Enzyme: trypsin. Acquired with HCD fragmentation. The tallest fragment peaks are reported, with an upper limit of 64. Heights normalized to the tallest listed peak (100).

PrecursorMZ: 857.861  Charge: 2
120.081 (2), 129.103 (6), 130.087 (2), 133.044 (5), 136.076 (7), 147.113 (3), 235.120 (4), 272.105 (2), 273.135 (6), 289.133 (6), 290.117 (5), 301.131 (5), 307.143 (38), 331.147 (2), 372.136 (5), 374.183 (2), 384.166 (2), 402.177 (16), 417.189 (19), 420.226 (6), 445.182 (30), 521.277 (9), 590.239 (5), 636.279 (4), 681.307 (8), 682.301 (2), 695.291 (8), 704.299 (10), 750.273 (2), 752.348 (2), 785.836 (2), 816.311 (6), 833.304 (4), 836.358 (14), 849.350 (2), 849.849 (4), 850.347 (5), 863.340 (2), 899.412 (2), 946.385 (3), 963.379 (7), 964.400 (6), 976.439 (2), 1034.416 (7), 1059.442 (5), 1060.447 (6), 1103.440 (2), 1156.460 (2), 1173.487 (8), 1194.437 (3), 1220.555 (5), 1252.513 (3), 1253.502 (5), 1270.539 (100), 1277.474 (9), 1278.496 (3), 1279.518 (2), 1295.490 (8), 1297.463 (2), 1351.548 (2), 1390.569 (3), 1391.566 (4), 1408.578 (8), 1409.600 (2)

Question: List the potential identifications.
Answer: (carb)-TYHPNC(cam)FAC(cam)TIC(cam)K, 0.99

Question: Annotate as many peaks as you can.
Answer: y1 at 147.113, y2 at 307.143, y3 at 420.226, y4 at 521.277, y5 at 681.307, y6 at 752.348, y7 at 899.412, y8 at 1059.442, y9 at 1173.487, y10 at 1270.539, y11²⁺ at 704.299, y12²⁺ at 785.836, b3 at 445.182, b6 at 816.311, b7 at 963.379, b8 at 1034.416, b9 at 1194.437, b10 at 1295.490, b11 at 1408.578, y1-H2O at 129.103, y1-NH3 at 130.087, y2-H2O at 289.133, y9-NH3 at 1156.460, y10-NH3 at 1253.502, y11-H2O²⁺ at 695.291, b2-H2O at 290.117, b10-H2O at 1277.474, b11-H2O at 1390.569, a3 at 417.189, prec-NH3²⁺ at 849.350, HP internal at 235.120, YH-CO internal at 273.135, YH internal at 301.131, PNC(cam) internal at 372.136, PNC(cam)FA internal at 590.239, PNC(cam)FAC(cam) internal at 750.273, Imm-F at 120.081, Imm-C(cam) at 133.044, Imm-Y at 136.076, y8+i at 1060.447, b11-H2O+i at 1391.566

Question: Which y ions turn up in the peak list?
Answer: y1, y2, y3, y4, y5, y6, y7, y8, y9, y10, y11 and y12.

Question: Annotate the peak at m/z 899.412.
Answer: You are looking at y7 at m/z 899.412, which corresponds to the last 7 residues (FACTICK), charge 1+.